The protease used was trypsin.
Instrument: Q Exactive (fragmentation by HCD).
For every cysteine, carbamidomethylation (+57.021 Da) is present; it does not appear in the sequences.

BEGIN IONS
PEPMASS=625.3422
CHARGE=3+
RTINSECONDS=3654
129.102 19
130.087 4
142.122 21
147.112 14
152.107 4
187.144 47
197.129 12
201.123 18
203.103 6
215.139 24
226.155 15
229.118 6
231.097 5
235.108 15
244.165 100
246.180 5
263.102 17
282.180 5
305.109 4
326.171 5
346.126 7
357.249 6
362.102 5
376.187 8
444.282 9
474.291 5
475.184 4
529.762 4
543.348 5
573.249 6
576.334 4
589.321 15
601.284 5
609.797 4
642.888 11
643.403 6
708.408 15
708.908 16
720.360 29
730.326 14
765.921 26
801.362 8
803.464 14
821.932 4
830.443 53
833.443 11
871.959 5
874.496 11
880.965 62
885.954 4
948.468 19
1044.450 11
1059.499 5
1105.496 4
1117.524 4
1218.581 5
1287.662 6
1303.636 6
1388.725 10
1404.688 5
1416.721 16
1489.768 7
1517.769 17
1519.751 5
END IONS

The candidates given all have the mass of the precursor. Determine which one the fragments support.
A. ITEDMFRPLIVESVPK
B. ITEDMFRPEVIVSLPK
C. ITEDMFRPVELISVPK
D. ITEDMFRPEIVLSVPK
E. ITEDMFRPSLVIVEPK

B, that is, ITEDMFRPEVIVSLPK. Matched fragment ions of the b and y series: 8 for A, 14 for B, 11 for C, 9 for D and 8 for E.

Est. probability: 0.99
Assigned peaks: 147.112 is y1; 244.165 is y2; 357.249 is y3; 444.282 is y4; 543.348 is y5; 642.888 is y11^2+; 708.408 is y12^2+; 765.921 is y13^2+; 830.443 is y14^2+; 880.965 is y15^2+; 215.139 is b2; 1218.581 is b10; 609.797 is b10^2+; 1517.769 is b13; 129.102 is y1-H2O; 130.087 is y1-NH3; 226.155 is y2-H2O; 821.932 is y14-NH3^2+; 871.959 is y15-H2O^2+; 197.129 is b2-H2O; 326.171 is b3-H2O; 601.284 is b10-NH3^2+; 187.144 is a2; 1489.768 is a13; 201.123 is int SL; 203.103 is int TE-CO; 229.118 is int EV; 231.097 is int TE; 346.126 is int TED; 708.908 is y12^2+ iso1
Another precursor seems to contribute: DFLAGGISAAISK, 2+, precursor 625.34. Ions: 263.102 is b2; 376.187 is b3; 576.334 is y6; 803.464 is y9; 874.496 is y10